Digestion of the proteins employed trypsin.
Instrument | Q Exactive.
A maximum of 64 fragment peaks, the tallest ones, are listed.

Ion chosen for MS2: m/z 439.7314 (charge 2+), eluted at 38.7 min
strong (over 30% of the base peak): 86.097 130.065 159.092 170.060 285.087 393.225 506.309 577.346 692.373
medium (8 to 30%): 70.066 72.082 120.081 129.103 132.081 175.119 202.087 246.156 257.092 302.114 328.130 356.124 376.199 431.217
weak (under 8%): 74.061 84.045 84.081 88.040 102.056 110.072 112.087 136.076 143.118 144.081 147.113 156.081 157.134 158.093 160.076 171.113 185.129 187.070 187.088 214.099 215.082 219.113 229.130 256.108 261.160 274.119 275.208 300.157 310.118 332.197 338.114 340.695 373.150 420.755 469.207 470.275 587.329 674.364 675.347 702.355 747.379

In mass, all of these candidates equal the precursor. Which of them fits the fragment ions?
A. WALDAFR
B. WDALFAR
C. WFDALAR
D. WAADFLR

Answer: B (WDALFAR). b and y ions matched: 3 for A, 8 for B, 3 for C and 2 for D.

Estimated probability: 99%
Fragment annotation: L/I immonium 86.097, D immonium 88.040, R-NH3 immonium 112.087, F immonium 120.081, internal AL-CO 157.134, y1-NH3 158.093, W immonium 159.092, y1 175.119, internal AL 185.129, internal DA 187.070, internal FA 219.113, y2-NH3 229.130, y2 246.156, internal LF 261.160, a2 274.119, internal DAL 300.157, b2 302.114, internal ALF 332.197, b3 373.150, y3-NH3 376.199, y3 393.225, precursor-NH3++ 431.217, y4 506.309, y5 577.346, y6-H2O 674.364, y6-NH3 675.347, y6 692.373